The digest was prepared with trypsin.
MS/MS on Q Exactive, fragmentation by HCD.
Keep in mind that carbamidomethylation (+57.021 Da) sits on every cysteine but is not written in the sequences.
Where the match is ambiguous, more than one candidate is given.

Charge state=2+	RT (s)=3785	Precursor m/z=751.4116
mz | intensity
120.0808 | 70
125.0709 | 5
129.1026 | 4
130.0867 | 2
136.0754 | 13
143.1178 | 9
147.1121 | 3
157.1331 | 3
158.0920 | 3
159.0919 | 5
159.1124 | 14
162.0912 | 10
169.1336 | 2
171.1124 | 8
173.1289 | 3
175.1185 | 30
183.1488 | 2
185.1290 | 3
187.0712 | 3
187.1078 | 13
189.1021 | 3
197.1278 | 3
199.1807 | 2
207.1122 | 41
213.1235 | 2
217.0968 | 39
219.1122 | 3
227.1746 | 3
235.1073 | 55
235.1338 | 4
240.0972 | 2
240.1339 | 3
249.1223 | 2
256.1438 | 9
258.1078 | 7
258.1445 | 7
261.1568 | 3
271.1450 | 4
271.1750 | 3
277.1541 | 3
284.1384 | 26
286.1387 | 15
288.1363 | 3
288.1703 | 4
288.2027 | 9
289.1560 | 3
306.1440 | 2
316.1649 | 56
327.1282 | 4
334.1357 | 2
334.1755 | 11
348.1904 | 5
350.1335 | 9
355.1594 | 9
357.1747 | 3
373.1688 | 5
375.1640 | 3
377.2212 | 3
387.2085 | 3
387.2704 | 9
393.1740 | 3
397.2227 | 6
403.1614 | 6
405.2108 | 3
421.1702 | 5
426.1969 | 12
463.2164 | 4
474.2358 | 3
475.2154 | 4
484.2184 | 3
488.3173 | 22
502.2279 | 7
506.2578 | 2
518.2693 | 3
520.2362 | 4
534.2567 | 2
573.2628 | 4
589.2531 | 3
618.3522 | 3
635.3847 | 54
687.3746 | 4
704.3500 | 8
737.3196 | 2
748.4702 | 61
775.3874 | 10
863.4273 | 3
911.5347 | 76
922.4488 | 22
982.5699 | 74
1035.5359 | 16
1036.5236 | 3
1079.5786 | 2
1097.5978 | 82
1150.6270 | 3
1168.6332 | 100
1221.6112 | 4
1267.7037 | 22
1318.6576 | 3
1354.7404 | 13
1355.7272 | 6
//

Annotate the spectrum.
y1 (175.1185), y2 (288.2027), y3 (387.2704), y4 (488.3173), y5 (635.3847), y6 (748.4702), y7 (911.5347), y8 (982.5699), y9 (1097.5978), y10 (1168.6332), y11 (1267.7037), y12 (1354.7404), b2 (235.1073), b3 (334.1755), b4 (405.2108), b5 (520.2362), y1-NH3 (158.0920), y2-NH3 (271.1750), y9-H2O (1079.5786), y10-H2O (1150.6270), b2-H2O (217.0968), b3-H2O (316.1649), b5-H2O (502.2279), b6-H2O (573.2628), a2 (207.1122), int VA-CO (143.1178), int SV-CO (159.1124), int VA (171.1124), int AD (187.0712), int SV (187.1078), int SVA-H2O (240.1339), int FT (249.1223), int ADA (258.1078), int SVA (258.1445), int LF (261.1568), int YL (277.1541), int VAD (286.1387), int AYL (348.1904), int DAY (350.1335), int VADA (357.1747), int SVAD (373.1688), int ADAY (421.1702), int DAYL (463.2164), F immonium (120.0808), Y immonium (136.0754)

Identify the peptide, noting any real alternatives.
FSVADAYLFTVLR (fairly high, 90%)

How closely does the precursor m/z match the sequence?
Theoretical m/z 751.4061; mass error +7.3 ppm.

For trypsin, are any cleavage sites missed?
No.

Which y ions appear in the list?
y1, y2, y3, y4, y5, y6, y7, y8, y9, y10, y11 and y12.